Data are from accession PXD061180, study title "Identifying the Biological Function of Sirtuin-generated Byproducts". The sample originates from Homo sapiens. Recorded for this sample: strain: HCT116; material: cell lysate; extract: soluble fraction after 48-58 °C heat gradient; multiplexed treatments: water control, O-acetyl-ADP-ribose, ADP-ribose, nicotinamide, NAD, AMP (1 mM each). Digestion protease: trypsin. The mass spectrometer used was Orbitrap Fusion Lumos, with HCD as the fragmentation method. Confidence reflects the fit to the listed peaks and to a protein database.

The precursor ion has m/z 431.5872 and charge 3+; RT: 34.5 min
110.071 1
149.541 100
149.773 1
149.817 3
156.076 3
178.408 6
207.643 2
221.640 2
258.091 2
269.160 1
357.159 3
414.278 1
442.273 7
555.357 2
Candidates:
* (+304.21)-HLLPC(+57.02)VIH (favoured, 70%)
* anything else (outside chance, 30%)
Peak identities: 110.071 = Imm-H; 156.076 = y_1; 221.640 = b_1^2; 269.160 = y_2; 414.278 = a_1; 442.273 = b_1; 555.357 = b_2